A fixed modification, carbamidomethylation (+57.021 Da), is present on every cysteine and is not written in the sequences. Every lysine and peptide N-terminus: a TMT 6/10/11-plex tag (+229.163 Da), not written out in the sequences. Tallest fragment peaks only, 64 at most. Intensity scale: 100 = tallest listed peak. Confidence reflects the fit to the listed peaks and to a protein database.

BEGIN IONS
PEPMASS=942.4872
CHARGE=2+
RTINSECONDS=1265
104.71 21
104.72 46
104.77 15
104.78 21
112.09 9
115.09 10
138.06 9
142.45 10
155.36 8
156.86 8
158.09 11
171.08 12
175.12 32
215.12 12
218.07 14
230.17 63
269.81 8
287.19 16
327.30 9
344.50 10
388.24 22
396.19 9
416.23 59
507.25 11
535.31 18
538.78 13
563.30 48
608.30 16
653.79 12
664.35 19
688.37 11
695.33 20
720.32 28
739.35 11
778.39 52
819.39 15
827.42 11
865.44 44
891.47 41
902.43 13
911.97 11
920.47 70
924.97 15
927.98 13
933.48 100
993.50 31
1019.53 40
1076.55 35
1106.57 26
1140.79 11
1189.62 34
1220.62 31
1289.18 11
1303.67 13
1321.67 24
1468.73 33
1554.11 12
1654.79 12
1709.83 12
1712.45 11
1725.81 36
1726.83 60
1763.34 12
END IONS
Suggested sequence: GEFTNLQGISTSSTGR
Reliability: almost certain, 99%
Elemental formula: C76[13C]4H131N22[15N]O29
Mass error: +0.6 ppm
Matched intensity: 60%
Bonds covered: 12 of 15
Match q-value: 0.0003
Species: Gallus gallus
Neutral mass: 1882.960 Da
Order not fixed by the main ion series: S12-G15
Ions assigned:
112.09: imm R-NH3
158.09: y1-NH3
175.12: y1
215.12: y2-NH3
230.17: intact tag
287.19: b1
388.24: a2
396.19: y8-NH3++
416.23: b2
507.25: y5
535.31: a3
563.30: b3
608.30: y6
664.35: b4
695.33: y7
778.39: b5
865.44: y9
891.47: b6
933.48: p-H2O++
993.50: y10
1019.53: b7
1076.55: b8
1106.57: y11
1189.62: b9
1220.62: y12
1303.67: y13-H2O
1321.67: y13
1468.73: y14
1709.83: b15

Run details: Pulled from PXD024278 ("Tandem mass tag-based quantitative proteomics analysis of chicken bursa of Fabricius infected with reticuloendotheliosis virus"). In terms of species, the sample is from Gallus gallus. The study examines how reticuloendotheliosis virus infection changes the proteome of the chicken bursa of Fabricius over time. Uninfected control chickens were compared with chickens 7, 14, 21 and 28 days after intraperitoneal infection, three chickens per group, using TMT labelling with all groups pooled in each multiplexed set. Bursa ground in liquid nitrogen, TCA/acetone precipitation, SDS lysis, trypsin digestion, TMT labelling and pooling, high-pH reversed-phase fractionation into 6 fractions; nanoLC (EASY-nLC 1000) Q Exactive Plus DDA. Experimental condition: strain: specific-pathogen-free chicken; material: bursa of Fabricius; fraction: 5. Protein digestion was performed with trypsin. Setup: Q Exactive Plus, HCD.